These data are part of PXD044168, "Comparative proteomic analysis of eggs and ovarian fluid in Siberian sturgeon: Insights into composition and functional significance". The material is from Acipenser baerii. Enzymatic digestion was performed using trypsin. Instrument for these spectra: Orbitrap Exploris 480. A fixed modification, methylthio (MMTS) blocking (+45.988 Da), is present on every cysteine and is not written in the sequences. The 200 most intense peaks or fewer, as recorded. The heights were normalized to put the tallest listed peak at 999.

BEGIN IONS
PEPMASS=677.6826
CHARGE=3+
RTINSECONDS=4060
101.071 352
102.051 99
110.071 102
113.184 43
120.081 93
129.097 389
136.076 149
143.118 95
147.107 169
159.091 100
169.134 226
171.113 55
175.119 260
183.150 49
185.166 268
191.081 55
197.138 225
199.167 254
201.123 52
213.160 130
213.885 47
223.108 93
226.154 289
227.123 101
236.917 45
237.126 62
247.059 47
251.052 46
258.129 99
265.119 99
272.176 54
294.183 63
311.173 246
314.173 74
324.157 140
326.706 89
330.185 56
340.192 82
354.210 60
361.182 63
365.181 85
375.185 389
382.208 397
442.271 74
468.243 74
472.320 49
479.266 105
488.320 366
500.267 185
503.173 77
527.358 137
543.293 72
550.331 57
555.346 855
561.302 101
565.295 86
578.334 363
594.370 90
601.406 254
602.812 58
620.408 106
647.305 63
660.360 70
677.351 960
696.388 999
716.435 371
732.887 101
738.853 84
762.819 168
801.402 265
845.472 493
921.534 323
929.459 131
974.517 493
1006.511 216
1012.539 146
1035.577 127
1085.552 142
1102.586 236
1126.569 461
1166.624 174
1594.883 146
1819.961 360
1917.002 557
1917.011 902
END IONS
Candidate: KLEALPCQQEEDLLSLR - firm
Modified residues: only the fixed ones
Elemental formula: C86H147N23O29S2
Precursor mass error: +4.1 ppm
Cleavages seen: 11 of 16
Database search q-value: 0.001
Measured neutral mass: 2030.026 Da
Cleavage: one end was not made by the enzyme
Peak labels:
ion	m/z
b5	555.35
y7	845.47
y8	974.52
y6	716.44
y4	488.32
Q immonium	101.07
b7	801.40
y1	175.12
y5	601.41
y9	1102.59
y9-NH3	1085.55
a5	527.36
b8	929.46
b6 2+	326.71
y12 2+	738.85
PCQQ internal	503.17
LEA internal	314.17
b4	442.27
b3-NH3	354.21